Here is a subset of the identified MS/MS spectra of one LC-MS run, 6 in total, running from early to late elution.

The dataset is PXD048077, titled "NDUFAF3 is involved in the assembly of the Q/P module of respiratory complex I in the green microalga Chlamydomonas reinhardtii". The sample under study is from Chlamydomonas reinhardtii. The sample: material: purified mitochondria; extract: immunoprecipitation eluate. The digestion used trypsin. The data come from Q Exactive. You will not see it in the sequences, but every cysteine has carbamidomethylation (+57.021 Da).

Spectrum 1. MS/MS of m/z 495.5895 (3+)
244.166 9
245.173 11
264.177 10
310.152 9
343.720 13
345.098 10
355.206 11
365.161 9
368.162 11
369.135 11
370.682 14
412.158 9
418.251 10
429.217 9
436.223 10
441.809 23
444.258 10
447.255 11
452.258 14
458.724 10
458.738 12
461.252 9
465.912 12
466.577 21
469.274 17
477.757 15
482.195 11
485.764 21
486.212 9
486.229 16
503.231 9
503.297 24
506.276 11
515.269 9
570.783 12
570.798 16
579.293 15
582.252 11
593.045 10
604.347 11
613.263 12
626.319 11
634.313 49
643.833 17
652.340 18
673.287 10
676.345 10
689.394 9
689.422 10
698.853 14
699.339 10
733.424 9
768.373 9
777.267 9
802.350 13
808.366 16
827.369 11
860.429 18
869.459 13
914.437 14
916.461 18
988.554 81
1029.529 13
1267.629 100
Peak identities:
y2+: 244.17
y6+: 652.34
y8+: 916.46
y8++: 458.72
y9+: 1029.53
y9++: 515.27
y10++: 579.29
y11+++: 429.22
y9-H2O++: 506.28
y10-NH3++: 570.78
y11-H2O+: 1267.63
y11-H2O++: 634.31
y12-NH3++: 698.85
b3-H2O+: 310.15
Putative peptide: AQQQLYTHAAEPK, 0.90
Backbone bonds with an ion: 6 of 12
Protein match: Flagellar radial spoke protein 3 (RSP3, P12759)

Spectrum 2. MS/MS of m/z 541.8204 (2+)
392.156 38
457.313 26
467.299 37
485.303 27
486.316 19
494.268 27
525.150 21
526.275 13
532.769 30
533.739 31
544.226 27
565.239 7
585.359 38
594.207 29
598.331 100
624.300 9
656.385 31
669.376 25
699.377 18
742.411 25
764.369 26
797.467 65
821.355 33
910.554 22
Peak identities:
y6+: 598.33
y7+: 669.38
y8+: 797.47
y9+: 910.55
b5+: 485.30
b5-H2O+: 467.30
a5+: 457.31
Putative peptide: ATLKAPSAAPR, 0.90
Backbone bonds with an ion: 4 of 10
Protein match: Uncharacterized protein (CHLRE_02g077200v5, A0A2K3E093)

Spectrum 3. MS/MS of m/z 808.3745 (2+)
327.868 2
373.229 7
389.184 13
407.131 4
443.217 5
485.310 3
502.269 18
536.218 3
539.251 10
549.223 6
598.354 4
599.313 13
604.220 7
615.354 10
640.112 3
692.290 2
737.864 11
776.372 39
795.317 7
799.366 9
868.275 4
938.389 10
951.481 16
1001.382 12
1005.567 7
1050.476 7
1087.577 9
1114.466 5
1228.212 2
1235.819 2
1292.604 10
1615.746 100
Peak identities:
y8+: 1001.38
y9+: 1114.47
b3+: 389.18
b4+: 502.27
b5+: 615.35
y9-CH4SO+: 1050.48
y9-NH3++: 549.22
y11-CH4SO+: 1292.60
precursor-CH4SO++: 776.37
precursor-H2O++: 799.37
Putative peptide: MKELLSM(+15.99)EEM(+15.99)NTK, 0.90
Backbone bonds with an ion: 3 of 12
Protein match: Uncharacterized protein (CHLRE_02g077200v5, A0A2K3E093)

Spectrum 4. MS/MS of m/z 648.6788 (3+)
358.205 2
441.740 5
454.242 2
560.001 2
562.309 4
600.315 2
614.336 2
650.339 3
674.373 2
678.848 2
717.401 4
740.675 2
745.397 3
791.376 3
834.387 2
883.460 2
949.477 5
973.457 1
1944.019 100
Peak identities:
y8+: 949.48
y10++: 600.32
b6+: 674.37
b7+: 745.40
b8++: 441.74
b10++: 562.31
y3-NH3+: 358.21
precursor+: 1944.02
Putative peptide: IRSPGYAHLQMTDVISR, 0.90
Backbone bonds with an ion: 5 of 16
Protein match: NADH dehydrogenase subunit 7 (CHLRE_09g405850v5, Q6V9A8)

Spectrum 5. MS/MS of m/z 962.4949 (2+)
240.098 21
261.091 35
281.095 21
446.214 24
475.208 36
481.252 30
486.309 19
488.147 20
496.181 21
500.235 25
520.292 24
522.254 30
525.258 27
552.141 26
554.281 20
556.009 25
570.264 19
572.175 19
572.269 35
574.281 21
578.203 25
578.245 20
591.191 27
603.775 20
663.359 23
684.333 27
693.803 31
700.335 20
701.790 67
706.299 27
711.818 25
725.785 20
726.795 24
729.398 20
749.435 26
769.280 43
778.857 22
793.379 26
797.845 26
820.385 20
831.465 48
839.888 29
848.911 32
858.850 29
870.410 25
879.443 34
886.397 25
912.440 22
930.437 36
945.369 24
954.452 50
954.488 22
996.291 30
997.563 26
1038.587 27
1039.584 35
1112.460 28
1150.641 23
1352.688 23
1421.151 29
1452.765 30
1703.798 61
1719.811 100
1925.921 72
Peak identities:
y4+: 486.31
y10+: 1038.59
y13+: 1352.69
y16++: 831.47
b5+: 572.27
b6+: 700.34
b8+: 886.40
y7-H2O+: 729.40
Putative peptide: DM(+15.99)PIVQDAPPPGGFPTIR, 0.90
Backbone bonds with an ion: 5 of 17
Protein match: NADH dehydrogenase [ubiquinone] 1 alpha subcomplex subunit 13 (CHLRE_16g664600v5, Q6UP32)

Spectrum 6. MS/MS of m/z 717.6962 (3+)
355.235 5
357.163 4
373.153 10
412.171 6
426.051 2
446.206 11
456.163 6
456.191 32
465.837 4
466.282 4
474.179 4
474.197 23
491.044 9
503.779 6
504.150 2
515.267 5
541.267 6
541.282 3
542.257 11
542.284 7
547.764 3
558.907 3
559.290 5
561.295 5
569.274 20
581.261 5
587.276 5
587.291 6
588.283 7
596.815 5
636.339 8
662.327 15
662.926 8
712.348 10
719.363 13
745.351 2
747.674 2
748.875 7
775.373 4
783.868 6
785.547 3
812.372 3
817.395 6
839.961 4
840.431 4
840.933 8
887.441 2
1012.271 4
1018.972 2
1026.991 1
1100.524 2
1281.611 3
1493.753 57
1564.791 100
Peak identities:
y3+: 466.28
y8++: 503.78
y10++: 596.82
y11++: 662.33
y13+: 1493.75
y14+: 1564.79
b3+: 373.15
b4+: 474.20
b5+: 587.28
y10-NH3++: 588.28
b4-H2O+: 456.19
b5-H2O+: 569.27
a4+: 446.21
a5+: 559.29
internal-IAGL: 355.24
Putative peptide: (-17.03)-QFNTIAGLMEGTARPDYKR, 0.90
Backbone bonds with an ion: 8 of 18